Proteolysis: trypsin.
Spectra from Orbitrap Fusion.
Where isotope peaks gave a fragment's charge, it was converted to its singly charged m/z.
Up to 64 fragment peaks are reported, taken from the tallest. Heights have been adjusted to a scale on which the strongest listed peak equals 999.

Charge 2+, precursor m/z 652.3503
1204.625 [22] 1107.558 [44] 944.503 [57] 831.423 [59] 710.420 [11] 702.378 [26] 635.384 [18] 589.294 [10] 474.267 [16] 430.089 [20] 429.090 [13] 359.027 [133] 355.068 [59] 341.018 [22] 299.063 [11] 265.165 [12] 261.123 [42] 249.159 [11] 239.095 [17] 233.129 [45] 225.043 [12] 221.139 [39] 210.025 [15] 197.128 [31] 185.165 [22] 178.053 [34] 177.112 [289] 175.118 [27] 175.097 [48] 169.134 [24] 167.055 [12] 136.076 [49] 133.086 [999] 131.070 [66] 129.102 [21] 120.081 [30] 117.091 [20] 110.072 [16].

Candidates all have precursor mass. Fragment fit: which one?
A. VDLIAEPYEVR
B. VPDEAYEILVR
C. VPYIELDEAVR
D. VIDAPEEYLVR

VPYIELDEAVR, listed as C. Counting the matched b and y ions gives 2 for A, 4 for B, 9 for C and 2 for D.

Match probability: 99%
Annotation: 175.12 y1, 474.27 y4, 589.29 y5, 702.38 y6, 831.42 y7, 944.50 y8, 1107.56 y9, 1204.63 y10, 197.13 b2, 169.13 a2, 136.08 immonium Y